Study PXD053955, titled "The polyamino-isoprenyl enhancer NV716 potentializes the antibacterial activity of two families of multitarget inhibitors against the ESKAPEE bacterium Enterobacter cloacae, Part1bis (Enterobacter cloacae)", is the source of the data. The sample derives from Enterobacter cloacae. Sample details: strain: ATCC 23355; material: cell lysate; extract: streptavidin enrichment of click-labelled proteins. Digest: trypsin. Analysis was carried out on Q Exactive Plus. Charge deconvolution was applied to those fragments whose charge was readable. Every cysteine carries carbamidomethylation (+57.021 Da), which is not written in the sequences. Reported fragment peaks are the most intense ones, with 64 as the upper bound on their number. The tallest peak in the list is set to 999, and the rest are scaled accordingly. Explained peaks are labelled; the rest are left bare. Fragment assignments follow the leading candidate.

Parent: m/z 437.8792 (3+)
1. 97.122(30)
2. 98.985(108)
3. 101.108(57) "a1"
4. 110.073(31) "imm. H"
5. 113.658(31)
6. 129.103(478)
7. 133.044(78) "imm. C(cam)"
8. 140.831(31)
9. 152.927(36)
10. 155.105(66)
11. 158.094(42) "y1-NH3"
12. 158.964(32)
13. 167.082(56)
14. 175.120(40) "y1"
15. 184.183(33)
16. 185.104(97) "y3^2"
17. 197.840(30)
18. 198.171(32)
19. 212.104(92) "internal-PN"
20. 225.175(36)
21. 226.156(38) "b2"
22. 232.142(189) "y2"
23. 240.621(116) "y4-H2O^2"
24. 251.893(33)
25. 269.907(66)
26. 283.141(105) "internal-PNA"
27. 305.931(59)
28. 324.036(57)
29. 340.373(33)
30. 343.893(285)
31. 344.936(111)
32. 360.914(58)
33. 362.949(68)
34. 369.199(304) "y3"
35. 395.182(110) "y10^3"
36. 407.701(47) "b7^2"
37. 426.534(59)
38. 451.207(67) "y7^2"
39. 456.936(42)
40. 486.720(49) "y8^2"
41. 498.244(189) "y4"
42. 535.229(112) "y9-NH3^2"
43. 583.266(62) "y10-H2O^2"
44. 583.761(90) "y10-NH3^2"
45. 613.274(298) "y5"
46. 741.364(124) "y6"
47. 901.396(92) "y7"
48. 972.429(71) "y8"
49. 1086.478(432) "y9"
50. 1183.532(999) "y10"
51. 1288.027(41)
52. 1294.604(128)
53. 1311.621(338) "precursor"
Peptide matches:
1. KPNACKDEHGR 99%
Elemental formula: C52H86N20O18S
Error: +0.6 ppm
Protein match: Inosine-5'-monophosphate dehydrogenase (guaB, A0A330EP11)
Precursor neutral mass: 1310.616 Da
Residues whose order the peaks leave open: none